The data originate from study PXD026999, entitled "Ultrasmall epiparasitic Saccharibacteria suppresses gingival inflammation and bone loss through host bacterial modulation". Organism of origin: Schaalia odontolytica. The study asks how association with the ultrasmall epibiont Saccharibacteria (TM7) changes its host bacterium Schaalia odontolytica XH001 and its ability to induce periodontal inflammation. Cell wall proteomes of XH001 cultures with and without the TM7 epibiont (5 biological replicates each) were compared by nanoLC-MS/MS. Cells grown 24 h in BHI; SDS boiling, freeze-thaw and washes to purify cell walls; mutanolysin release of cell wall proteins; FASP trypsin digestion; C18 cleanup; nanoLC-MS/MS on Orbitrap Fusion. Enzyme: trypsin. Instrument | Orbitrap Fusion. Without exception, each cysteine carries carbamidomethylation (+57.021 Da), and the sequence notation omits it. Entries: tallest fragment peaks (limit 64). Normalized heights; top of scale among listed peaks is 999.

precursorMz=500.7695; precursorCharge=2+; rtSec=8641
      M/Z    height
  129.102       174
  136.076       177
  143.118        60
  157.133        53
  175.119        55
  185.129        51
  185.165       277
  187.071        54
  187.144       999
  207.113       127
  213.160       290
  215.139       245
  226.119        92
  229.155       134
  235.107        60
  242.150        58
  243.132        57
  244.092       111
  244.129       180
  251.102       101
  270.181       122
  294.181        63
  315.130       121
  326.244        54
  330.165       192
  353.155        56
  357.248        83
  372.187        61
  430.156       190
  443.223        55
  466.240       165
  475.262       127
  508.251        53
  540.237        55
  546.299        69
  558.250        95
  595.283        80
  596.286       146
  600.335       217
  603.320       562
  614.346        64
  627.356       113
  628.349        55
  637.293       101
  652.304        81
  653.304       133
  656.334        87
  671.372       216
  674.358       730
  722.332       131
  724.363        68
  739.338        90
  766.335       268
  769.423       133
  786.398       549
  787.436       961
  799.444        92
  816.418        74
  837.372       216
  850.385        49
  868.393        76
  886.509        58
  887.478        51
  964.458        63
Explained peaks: 229.155 is y2 +PL, 357.248 is y3 +K, 600.335 is y6 +GAD, 671.372 is y7 +A, 786.398 is y8 +D, 215.139 is b2 +TL, 330.165 is b3 +D, 187.144 is a2, 244.092 is int(DAG), 315.130 is int(DAGA), 372.187 is int(GADK)
Candidate: TLDAGADKPL
Chance of being right: 99%
Other candidates: none close
Mods: none
Elemental formula: C43H73N11O16
Mass error: +0.8 ppm
Share of listed intensity explained: 28%
Backbone bonds with an ion: 5 of 9
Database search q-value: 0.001
Precursor neutral mass: 999.524 Da
Termini: one end was not made by the enzyme
Order not fixed by the main ion series: T1-L2, G5-D7, P9-L10